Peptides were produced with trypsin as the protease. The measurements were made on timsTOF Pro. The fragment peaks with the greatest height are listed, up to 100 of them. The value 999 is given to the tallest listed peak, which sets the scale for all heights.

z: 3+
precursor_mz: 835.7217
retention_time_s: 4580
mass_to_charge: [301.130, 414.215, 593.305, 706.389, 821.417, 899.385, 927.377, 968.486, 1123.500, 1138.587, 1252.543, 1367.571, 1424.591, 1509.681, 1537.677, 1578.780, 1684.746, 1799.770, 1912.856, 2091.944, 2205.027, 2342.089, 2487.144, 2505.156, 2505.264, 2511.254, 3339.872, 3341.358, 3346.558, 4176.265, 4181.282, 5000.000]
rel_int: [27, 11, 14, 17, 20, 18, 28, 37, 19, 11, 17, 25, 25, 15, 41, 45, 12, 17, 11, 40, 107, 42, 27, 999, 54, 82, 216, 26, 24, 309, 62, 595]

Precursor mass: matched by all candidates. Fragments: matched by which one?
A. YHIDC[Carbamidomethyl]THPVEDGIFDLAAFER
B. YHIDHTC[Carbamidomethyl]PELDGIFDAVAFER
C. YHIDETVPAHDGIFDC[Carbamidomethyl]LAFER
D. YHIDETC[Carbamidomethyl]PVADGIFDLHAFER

Candidate A, YHIDC[Carbamidomethyl]THPVEDGIFDLAAFER. Matches among the b and y ions: 20 for A, 7 for B, 5 for C and 5 for D.

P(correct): 99%
Assignments: y5 (593.31), y6 (706.39), y7 (821.42), y8 (968.49), y10 (1138.59), y14 (1578.78), y18 (2091.94), y19 (2205.03), y20 (2342.09), b2 (301.13), b3 (414.22), b7 (927.38), b9 (1123.50), b10 (1252.54), b11 (1367.57), b12 (1424.59), b13 (1537.68), b14 (1684.75), b15 (1799.77), b16 (1912.86), a7 (899.39), a13 (1509.68), p (2505.16)